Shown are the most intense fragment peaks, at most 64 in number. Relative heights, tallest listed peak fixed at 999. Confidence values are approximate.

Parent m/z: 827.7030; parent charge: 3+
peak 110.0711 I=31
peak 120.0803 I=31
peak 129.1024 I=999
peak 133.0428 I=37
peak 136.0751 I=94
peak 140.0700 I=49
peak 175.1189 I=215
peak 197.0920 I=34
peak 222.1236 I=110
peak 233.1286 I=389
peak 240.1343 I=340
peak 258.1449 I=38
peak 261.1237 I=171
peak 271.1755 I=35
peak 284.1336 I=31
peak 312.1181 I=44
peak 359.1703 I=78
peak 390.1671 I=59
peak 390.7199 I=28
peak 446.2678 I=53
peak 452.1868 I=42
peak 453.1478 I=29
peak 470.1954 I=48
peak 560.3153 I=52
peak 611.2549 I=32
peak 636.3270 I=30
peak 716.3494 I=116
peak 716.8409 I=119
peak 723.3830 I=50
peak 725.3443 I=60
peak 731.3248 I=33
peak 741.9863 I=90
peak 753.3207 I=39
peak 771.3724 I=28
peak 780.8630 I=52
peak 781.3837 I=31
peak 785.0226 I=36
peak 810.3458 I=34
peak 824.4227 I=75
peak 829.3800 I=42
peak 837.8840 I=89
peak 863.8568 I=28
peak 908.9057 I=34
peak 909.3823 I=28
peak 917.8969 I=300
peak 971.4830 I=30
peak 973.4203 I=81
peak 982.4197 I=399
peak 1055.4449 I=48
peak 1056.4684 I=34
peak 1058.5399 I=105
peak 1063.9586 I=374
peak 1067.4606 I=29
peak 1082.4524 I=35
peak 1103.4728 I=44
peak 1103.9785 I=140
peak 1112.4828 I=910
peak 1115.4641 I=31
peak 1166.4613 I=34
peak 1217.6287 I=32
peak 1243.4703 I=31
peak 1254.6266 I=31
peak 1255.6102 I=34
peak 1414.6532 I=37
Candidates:
1. EKPYEC(+57.02)NEC(+57.02)GRSFTYNSALR (confidence 99%)
Mods: carbamidomethylation on C6 and carbamidomethylation on C9; Formula: C104H157N31O36S2; Theoretical neutral mass: 2480.0849 Da; Precursor mass error: +0.9 ppm; Share of listed intensity explained: 68%
Peak labels: Imm-F (120.0803); Imm-C(cam) (133.0428); Imm-Y (136.0751); y1 (175.1189); int PY-CO (233.1286); b2-H2O (240.1343); b2 (258.1449); int PY (261.1237); y2-NH3 (271.1755); int PYE (390.1671); y4 (446.2678); b7-H2O++ (452.1868); y5 (560.3153); y11++ (636.3270); y12++ (716.3494); y6 (723.3830); y18+++ (741.9863); y13++ (780.8630); y7 (824.4227); y14-NH3++ (829.3800); y14++ (837.8840); y15-H2O++ (908.9057); y15-NH3++ (909.3823); y15++ (917.8969); y8 (971.4830); y16-H2O++ (973.4203); y16++ (982.4197); y17-NH3++ (1055.4449); y9 (1058.5399); y17++ (1063.9586); y18-H2O++ (1103.4728); y18-NH3++ (1103.9785); y18++ (1112.4828); y11-NH3 (1254.6266); y12-NH3 (1414.6532)

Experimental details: The sample: run type: standard. The experiment used HCD for fragmentation. Origin: chemical peptide synthesis.